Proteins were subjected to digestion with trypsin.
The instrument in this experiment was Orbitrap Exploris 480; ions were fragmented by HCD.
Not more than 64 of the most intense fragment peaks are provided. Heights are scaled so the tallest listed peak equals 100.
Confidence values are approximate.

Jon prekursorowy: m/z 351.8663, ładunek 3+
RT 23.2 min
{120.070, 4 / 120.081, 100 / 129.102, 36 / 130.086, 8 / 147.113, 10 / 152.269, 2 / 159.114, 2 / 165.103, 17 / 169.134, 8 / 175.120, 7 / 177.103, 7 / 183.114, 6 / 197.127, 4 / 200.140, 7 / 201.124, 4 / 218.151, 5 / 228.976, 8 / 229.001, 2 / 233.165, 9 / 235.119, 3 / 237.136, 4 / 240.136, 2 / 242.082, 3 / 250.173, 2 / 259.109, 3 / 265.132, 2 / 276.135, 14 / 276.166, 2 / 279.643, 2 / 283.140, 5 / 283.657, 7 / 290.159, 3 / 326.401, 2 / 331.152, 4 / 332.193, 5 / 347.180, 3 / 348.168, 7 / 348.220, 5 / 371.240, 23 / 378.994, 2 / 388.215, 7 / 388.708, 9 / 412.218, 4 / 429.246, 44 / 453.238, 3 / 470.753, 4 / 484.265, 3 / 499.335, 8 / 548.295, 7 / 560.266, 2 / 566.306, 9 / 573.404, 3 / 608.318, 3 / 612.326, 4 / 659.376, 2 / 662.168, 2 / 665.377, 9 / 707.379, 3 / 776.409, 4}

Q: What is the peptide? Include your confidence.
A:
- LFQVHPNAK - very high

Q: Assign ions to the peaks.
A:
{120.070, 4 ? / 120.081, 100 imm. F / 129.102, 36 y1-18 / 130.086, 8 y1-17 / 147.113, 10 y1 / 152.269, 2 ? / 159.114, 2 ? / 165.103, 17 ? / 169.134, 8 ? / 175.120, 7 ? / 177.103, 7 ? / 183.114, 6 ? / 197.127, 4 ? / 200.140, 7 y2-18 / 201.124, 4 y2-17 / 218.151, 5 y2 / 228.976, 8 ? / 229.001, 2 ? / 233.165, 9 a2 / 235.119, 3 int(HP) / 237.136, 4 int(VH) / 240.136, 2 ? / 242.082, 3 ? / 250.173, 2 ? / 259.109, 3 ? / 265.132, 2 ? / 276.135, 14 int(FQ) / 276.166, 2 ? / 279.643, 2 ? / 283.140, 5 int(PNA) / 283.657, 7 y5^2 / 290.159, 3 ? / 326.401, 2 ? / 331.152, 4 ? / 332.193, 5 y3 / 347.180, 3 ? / 348.168, 7 ? / 348.220, 5 ? / 371.240, 23 ? / 378.994, 2 ? / 388.215, 7 ? / 388.708, 9 y7-17^2 / 412.218, 4 y4-17 / 429.246, 44 y4 / 453.238, 3 ? / 470.753, 4 y8^2 / 484.265, 3 ? / 499.335, 8 ? / 548.295, 7 ? / 560.266, 2 ? / 566.306, 9 y5 / 573.404, 3 ? / 608.318, 3 b5-17 / 612.326, 4 ? / 659.376, 2 ? / 662.168, 2 ? / 665.377, 9 y6 / 707.379, 3 ? / 776.409, 4 y7-17}

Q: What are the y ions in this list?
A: y1, y2, y3, y4, y5, y6 and y8.

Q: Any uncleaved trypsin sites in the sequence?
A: Zero missed sites.

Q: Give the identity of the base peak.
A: m/z 120.081 = imm. F; the immonium ion of phenylalanine.